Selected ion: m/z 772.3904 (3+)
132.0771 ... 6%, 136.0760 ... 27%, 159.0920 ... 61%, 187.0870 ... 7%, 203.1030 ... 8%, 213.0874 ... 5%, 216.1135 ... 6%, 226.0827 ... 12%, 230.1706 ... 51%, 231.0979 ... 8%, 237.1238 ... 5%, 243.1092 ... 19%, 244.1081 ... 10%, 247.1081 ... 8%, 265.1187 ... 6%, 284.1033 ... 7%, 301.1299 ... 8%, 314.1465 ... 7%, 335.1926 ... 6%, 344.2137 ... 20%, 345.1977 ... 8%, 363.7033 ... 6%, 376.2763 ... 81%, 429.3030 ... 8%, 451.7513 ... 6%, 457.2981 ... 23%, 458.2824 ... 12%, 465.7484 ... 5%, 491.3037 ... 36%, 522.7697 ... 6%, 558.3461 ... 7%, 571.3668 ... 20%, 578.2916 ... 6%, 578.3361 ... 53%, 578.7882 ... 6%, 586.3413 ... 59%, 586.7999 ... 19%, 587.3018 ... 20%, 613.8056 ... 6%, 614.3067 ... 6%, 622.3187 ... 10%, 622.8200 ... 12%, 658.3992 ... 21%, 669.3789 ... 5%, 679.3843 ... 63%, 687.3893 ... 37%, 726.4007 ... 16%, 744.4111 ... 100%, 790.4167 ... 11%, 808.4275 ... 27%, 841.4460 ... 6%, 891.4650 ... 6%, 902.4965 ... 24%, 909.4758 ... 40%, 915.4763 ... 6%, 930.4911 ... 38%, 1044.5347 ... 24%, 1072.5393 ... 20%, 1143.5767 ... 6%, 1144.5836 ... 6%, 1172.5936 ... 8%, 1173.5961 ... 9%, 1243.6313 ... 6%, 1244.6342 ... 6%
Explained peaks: y1 = 376.28; y2 = 491.30; y3 = 578.34; y4 = 679.38; y5 = 808.43; y6 = 909.48; y7 = 1072.54; y8 = 1143.58; b1 = 344.21; b2 = 457.30; b3 = 586.34; b4 = 687.39; b5 = 744.41; b6 = 930.49; b7 = 1044.53; b8 = 1172.59; b9 = 1243.63; y5-H2O = 790.42; y6-H2O = 891.47; b4-H2O = 669.38; b5-H2O = 726.40; a2 = 429.30; a3 = 558.35; a6 = 902.50; int. ET-CO = 203.10; int. ET-H2O = 213.09; int. GW-CO = 216.11; int. ET = 231.10; int. YT-CO = 237.12; int. NQ = 243.11; int. GW = 244.11; int. YT-H2O = 247.11; int. YT = 265.12; int. WN = 301.13; int. NQA = 314.15; immonium Y = 136.08; immonium W = 159.09; intact tag = 230.17; y8 iso1 = 1144.58; b8 iso1 = 1173.60; b9 iso1 = 1244.63
Peptide call: (tmt)-NLETGWNQAYTETSDK(tmt)
Probability: 0.99
Runners-up: none
Modified residues: a TMT 6/10/11-plex tag on the N-terminus and a TMT 6/10/11-plex tag on K16
Calculated monoisotopic mass: 2314.1483 Da
Explained intensity: 82%
Protein: Muscle-specific protein 300 kDa (Msp300, M9MRD1)
Protein positions: 1900-1915
Taxon: Drosophila melanogaster
Precursor neutral mass: 2314.149 Da
Order not shown by the fragments: none

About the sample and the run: The analysed material came from Drosophila melanogaster. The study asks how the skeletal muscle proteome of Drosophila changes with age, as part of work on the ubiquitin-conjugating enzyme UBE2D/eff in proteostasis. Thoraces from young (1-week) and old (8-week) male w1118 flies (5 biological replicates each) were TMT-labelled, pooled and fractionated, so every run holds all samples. Digestion enzyme: trypsin. Instrument: Orbitrap Fusion; fragmentation: HCD.